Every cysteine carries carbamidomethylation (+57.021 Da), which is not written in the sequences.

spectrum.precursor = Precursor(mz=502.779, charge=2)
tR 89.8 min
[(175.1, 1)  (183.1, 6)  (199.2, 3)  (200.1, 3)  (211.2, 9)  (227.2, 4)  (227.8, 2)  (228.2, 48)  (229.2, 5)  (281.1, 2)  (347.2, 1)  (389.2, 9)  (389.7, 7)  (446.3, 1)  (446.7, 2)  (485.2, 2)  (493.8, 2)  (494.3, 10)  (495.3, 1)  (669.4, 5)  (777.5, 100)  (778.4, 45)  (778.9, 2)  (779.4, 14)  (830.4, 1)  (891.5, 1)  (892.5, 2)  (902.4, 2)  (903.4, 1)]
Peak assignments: [(347.2, "y3"), (777.5, "y6"), (389.2, "y6++"), (228.2, "b2"), (211.2, "b2-NH3"), (778.4, "y6 13C")]
Best match: INPWFLSK
Certainty: almost certain, 99%
Calculated monoisotopic mass: 1003.5491 Da | Intensity explained: 73% | Bonds covered: 2 of 7 | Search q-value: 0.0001 | Protein: Carbamoyl-phosphate synthase (glutamine-hydrolyzing) (AB1Y20_015083, A0AB34JXG6) | Precursor neutral mass: 1003.543 Da | Residues the ladder does not order: I1-N2, P3-F5, L6-K8

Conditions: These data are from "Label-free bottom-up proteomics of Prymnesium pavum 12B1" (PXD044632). Organism(s): Prymnesium parvum. Sample conditions: strain: 12B1; material: lyophilized cell pellet; extract: tryptic peptides (urea/SDS lysate). Protease: trypsin. Acquisition: CID on Orbitrap Fusion. Low-resolution MS/MS; allow 0.5 m/z on fragment masses.